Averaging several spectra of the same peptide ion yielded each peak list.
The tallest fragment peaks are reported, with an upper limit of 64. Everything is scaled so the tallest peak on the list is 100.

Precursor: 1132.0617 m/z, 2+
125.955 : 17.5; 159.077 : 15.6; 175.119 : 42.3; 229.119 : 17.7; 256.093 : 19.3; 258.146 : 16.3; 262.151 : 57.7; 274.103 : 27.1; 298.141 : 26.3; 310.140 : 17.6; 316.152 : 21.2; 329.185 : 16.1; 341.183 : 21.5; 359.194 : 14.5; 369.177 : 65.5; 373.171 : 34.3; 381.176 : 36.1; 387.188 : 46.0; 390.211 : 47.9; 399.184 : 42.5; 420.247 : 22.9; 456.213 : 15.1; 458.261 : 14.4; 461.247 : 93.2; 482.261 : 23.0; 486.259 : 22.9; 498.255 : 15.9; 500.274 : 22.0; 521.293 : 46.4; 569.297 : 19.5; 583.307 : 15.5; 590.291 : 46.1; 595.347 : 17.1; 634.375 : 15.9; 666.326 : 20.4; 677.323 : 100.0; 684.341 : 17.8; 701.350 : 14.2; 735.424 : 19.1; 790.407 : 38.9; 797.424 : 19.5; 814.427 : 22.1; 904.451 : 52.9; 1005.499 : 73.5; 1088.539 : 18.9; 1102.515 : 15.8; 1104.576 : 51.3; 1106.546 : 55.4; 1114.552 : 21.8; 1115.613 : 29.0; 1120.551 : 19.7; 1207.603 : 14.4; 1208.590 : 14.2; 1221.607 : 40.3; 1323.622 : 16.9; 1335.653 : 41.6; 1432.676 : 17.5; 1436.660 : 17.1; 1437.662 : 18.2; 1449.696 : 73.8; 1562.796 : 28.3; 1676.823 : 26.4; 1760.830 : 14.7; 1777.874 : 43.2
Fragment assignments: y1 (175.119), y2 (262.151), y3 (390.211), y4 (461.247), y5 (590.291), y6 (677.323), y7 (790.407), y8 (904.451), y9 (1005.499), y10 (1106.546), y11 (1221.607), y12 (1335.653), y13 (1449.696), y15 (1676.823), y16 (1777.874), b2 (229.119), b3 (316.152), b4 (387.188), b5 (486.259), b7 (701.350), b8 (814.427), y10-H2O (1088.539), y13-NH3 (1432.676), y16-NH3 (1760.830), b3-H2O (298.141), b4-H2O (369.177), b6-H2O (569.297), a4 (359.194), a5 (458.261), int SA (159.077), int DSA-H2O (256.093), int SAV (258.146), int DSA (274.103), int TNL (329.185), int DSAV (373.171)
Proposed peptides: {"LDSAVTNLNNT[+14.0157]TTNLSEAQSR": "almost certain"}
Share of listed intensity explained: 67%; Protein: Flagellin (fliC, P04949); Species: Escherichia coli

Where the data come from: organism=Escherichia coli. Frag. method: HCD.